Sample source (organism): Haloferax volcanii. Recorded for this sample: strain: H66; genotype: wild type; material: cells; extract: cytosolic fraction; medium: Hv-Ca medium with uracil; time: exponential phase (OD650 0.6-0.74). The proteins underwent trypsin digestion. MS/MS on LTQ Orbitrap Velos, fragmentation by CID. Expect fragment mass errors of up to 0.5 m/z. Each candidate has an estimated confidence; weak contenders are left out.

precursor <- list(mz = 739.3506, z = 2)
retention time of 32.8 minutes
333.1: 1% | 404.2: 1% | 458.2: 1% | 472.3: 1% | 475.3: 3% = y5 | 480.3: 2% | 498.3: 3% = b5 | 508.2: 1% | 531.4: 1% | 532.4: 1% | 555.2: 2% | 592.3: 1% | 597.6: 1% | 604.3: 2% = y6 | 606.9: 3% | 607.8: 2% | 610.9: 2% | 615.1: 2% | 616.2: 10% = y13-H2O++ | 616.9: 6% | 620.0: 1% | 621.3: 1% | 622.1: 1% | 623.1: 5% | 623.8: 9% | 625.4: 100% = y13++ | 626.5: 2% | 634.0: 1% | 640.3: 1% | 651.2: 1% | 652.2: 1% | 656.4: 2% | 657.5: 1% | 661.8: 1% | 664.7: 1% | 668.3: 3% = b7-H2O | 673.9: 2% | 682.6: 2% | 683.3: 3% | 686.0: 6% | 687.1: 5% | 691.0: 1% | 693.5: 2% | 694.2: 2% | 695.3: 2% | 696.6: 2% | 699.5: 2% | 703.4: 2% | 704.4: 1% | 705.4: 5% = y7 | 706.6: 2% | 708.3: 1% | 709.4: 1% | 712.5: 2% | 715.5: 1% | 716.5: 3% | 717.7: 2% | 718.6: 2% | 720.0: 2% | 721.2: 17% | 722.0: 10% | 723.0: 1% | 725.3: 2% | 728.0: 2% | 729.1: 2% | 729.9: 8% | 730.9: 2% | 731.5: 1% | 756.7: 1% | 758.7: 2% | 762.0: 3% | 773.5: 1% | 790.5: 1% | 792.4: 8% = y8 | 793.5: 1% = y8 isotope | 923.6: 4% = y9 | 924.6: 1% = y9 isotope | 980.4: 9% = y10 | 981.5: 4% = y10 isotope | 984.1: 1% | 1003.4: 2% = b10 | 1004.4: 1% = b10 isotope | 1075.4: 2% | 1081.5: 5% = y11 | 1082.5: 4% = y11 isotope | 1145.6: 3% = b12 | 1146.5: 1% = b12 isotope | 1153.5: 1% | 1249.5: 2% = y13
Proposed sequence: IDPATGMSTEAAASR (99%)
Calculated monoisotopic mass: 1476.6879 Da; Mass error: -0.8 ppm; Explained intensity: 51%; Bonds covered: 9 of 14; Taxon: Haloferax volcanii; Observed mass: 1476.687 Da